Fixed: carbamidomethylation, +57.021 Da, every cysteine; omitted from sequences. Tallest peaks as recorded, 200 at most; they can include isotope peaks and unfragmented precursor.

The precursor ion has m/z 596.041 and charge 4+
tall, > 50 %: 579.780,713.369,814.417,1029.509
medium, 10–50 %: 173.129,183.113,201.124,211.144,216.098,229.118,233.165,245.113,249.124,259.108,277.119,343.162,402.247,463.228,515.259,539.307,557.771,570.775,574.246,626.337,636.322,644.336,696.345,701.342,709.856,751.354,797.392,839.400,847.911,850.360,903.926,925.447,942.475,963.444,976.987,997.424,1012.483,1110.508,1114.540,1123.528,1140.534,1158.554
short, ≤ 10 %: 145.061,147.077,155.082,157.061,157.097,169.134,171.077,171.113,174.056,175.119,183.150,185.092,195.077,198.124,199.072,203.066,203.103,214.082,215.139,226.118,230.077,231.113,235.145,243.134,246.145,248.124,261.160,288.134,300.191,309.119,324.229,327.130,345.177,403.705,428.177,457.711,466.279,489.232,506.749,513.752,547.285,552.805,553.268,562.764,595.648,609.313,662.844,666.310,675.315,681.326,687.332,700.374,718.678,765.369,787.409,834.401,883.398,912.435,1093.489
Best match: IDNSKEFEFIESQTSSHRIN
Estimated confidence: near certain, 99%
Runners-up: none close
Elemental formula: C102H157N29O37 | Theoretical neutral mass: 2380.1295 Da | Share of listed intensity explained: 67% | Cleavages seen: 16 of 19 | Species: Mus musculus | Residues whose order the peaks leave open: I1-D2, S4-K5, I19-N20
Annotated peaks: 201.124: a2 | 215.139: internal IE-CO | 216.098: internal SQ | 229.118: b2 | 230.077: internal DN | 233.165: internal FI-CO | 243.134: internal IE | 246.145: y2 | 249.124: internal EF-CO | 259.108: internal EF-H2O | 261.160: internal FI | 277.119: internal EF | 343.162: b3 | 345.177: internal SKE | 402.247: y3 | 463.228: y8-NH3(2+) | 506.749: y9-NH3(2+) | 515.259: y9(2+) | 539.307: y4 | 570.775: y10-H2O(2+) | 579.780: y10(2+) | 609.313: y5-NH3 | 626.337: y5 | 636.322: y11(2+) | 687.332: b6 | 696.345: y6-NH3 | 701.342: y12-NH3(2+) | 709.856: y12(2+) | 713.369: y6 | 765.369: y13-H2O(2+) | 797.392: y7-NH3 | 814.417: y7 | 834.401: b7 | 839.400: y14-NH3(2+) | 847.911: y14(2+) | 903.926: y15-NH3(2+) | 912.435: y15(2+) | 925.447: y8-NH3 | 942.475: y8 | 963.444: b8 | 1012.483: y9-NH3 | 1029.509: y9 | 1093.489: b9-NH3 | 1110.508: b9 | 1140.534: y10-H2O | 1158.554: y10

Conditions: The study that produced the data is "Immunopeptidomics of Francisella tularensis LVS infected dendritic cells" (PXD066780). MHC-II (I-Ab) complexes were immunoprecipitated with Y-3P antibody, acid-eluted and cleaned by SCX and C18 solid-phase extraction. Bacterial pellets were lysed in SDC and digested with Lys-C/trypsin. Nano-LC C18 reversed phase with positive-mode HCD DDA on a Q Exactive. These are peptides measured without any protease digest. The instrument in this experiment was Q Exactive.